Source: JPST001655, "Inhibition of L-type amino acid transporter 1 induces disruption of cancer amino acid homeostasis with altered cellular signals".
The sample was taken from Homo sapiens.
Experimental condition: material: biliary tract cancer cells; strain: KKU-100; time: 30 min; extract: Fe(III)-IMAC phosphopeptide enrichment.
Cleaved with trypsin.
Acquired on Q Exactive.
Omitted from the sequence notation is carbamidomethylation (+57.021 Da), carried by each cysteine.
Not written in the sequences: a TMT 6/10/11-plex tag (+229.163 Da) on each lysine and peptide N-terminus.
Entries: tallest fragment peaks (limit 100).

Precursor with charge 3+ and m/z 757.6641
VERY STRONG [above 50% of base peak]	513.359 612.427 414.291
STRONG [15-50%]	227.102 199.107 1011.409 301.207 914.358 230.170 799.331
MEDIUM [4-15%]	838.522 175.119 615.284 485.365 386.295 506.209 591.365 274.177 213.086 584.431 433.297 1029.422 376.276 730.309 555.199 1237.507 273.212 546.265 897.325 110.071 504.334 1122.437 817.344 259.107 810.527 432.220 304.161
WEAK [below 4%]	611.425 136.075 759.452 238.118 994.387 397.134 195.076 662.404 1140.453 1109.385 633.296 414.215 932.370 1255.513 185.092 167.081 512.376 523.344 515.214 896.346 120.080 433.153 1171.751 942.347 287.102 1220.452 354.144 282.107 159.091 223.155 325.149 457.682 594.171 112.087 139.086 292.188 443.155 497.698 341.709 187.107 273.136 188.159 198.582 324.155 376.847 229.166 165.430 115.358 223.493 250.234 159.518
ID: ALVVPEPEPDS(ph)DS(ph)NQER [very high]
PTMs: phosphorylation on S11 and phosphorylation on S13
Molecular formula: C86[13C]4H146N23[15N]O40P2
Monoisotopic mass: 2269.9708 Da
Bond coverage: 9 of 16
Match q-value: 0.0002
From protein: E3 ubiquitin-protein ligase BRE1A (RNF20, Q5VTR2)
Location: 126-142
Precursor neutral mass: 2269.970 Da
Order not shown by the fragments: P5-E6, P7-S13
Fragment annotation: 112.09: imm R-NH3, 175.12: y1, 185.09: internal PD-CO, 199.11: internal PE-CO, 213.09: internal PD, 227.10: internal PE, 230.17: tag ion, 273.21: a1, 301.21: b1, 304.16: y2, 324.16: internal PEP, 386.30: a2, 414.29: b2, 432.22: y3, 485.37: a3, 513.36: b3, 546.27: y4, 555.20: y9-H3PO4²⁺, 584.43: a4, 612.43: b4, 615.28: y5-H3PO4, 730.31: y6-H3PO4, 810.53: a6, 838.52: b6, 1109.39: y9-H3PO4